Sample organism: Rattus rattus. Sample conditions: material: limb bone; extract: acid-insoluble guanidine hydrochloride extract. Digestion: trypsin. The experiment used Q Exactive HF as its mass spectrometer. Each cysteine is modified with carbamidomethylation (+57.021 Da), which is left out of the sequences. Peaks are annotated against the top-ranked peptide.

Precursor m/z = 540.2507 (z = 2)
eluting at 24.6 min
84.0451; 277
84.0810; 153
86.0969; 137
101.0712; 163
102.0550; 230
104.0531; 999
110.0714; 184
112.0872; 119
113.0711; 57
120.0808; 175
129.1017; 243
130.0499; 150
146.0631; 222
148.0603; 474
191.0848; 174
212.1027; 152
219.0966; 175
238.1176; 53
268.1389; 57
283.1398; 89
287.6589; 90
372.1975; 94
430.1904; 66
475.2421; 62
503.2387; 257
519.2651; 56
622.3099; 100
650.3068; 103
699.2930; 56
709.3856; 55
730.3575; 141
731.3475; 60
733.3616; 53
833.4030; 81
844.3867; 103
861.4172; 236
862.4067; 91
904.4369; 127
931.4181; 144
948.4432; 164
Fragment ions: E-18 immonium = 84.0451; Q immonium = 101.0712; E immonium = 102.0550; M immonium = 104.0531; R-17 immonium = 112.0872; F immonium = 120.0808; y1-18 = 130.0499; y1 = 148.0603; a2 = 191.0848; int PN = 212.1027; y2 = 219.0966; int PNA = 283.1398; int SQR = 372.1975; y4 = 430.1904; a4 = 475.2421; b4 = 503.2387; int SQRF = 519.2651; a5 = 622.3099; b5 = 650.3068; y6 = 733.3616; y8-17 = 931.4181; y8 = 948.4432
Peptide candidates:
- MSQRFPNAE, near certain
Mods: none; Calculated mass: 1078.4866 Da; Error: +0.2 ppm; Intensity explained: 67%; Bond coverage: 6 of 8; Protein match: Albumin (Alb, P02770); Location: 243-251; Neutral mass: 1078.487 Da; Specificity: one end was not made by the enzyme